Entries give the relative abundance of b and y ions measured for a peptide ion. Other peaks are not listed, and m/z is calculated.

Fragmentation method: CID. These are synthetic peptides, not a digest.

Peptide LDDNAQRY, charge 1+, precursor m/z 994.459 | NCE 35
```text
(466.241) 2 y3
(537.278) 3 y4
(651.321) 90 y5
(657.284) 1 b6
(766.348) 100 y6
(813.385) 12 b7
```

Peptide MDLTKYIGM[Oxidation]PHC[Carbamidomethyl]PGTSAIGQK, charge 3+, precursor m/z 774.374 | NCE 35
```text
(247.075) 4 b2
(332.193) 9 y3
(360.159) 8 b3
(429.738) 4 y9++
(433.228) 2 b7++
(445.277) 5 y4
(461.206) 11 b4
(509.753) 5 y10++
(516.314) 2 y5
(535.256) 2 b9++
(578.282) 6 y11++
(583.783) 4 b10++
(589.301) 5 b5
(603.346) 8 y6
(626.809) 29 y12++
(652.312) 20 b11++
(700.326) 22 y13++
(704.394) 6 y7
(728.837) 44 y14++
(732.328) 48 b12++
(752.365) 11 b6
(761.415) 5 y8
(785.379) 11 y15++
(809.365) 1 b14++
(858.468) 100 y9
(859.889) 48 b15++
(865.449) 16 b7
(866.911) 99 y16++
(903.405) 1 b16++
(922.470) 11 b8
(930.958) 39 y17++
(938.923) 5 b17++
(981.482) 29 y18++
(995.465) 11 b18++
(1018.499) 32 y10
(1023.976) 6 b19++
(1038.024) 10 y19++
(1069.506) 14 b9
(1088.005) 12 b20++
(1095.538) 6 y20++
(1252.610) 9 y12
(1303.617) 2 b11
```

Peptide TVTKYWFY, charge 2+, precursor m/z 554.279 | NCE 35
```text
(182.081) 43 y1
(201.123) 14 b2
(215.637) 1 b4++
(297.168) 2 b5++
(302.171) 2 b3
(329.150) 9 y2
(390.208) 2 b6++
(430.266) 2 b4
(454.221) 28 y6++
(463.742) 100 b7++
(503.755) 3 y7++
(515.229) 4 y3
(593.329) 2 b5
(678.292) 8 y4
(779.409) 17 b6
(806.387) 2 y5
(907.435) 57 y6
(926.477) 71 b7
```